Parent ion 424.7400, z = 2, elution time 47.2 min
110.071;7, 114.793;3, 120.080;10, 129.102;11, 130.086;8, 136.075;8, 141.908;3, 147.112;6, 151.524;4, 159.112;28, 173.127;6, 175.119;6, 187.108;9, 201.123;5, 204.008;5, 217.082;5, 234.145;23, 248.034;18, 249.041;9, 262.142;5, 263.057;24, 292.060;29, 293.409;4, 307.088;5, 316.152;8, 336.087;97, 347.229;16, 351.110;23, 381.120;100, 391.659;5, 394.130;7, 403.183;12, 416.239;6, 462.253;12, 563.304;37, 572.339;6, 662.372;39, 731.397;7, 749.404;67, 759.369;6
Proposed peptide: VSVTDLSK
Reliability: 0.99
PTMs: none | Molecular formula: C36H65N9O14 | Mass error: +0.4 ppm | Explained intensity: 41% | Backbone bonds with an ion: 7 of 7 | Order not fixed by the main ion series: none
Matched peaks: y1-18 (129.102), y1-17 (130.086), y1 (147.112), a2 (159.112), b2 (187.108), y2 (234.145), VTD internal (316.152), y3 (347.229), SVTD internal (403.183), y4 (462.253), y5 (563.304), y6 (662.372), y7-18 (731.397), y7 (749.404)

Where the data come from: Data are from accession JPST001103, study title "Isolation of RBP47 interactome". Taxon: Arabidopsis thaliana. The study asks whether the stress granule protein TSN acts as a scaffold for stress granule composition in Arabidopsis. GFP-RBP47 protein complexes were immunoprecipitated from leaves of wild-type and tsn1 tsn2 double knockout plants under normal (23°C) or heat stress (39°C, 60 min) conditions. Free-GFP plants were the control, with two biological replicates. Sample details: material: leaf; extract: anti-GFP immunoprecipitate, on-bead tryptic digest. Cleavage enzyme: trypsin. Mass spectrometer: LTQ Orbitrap.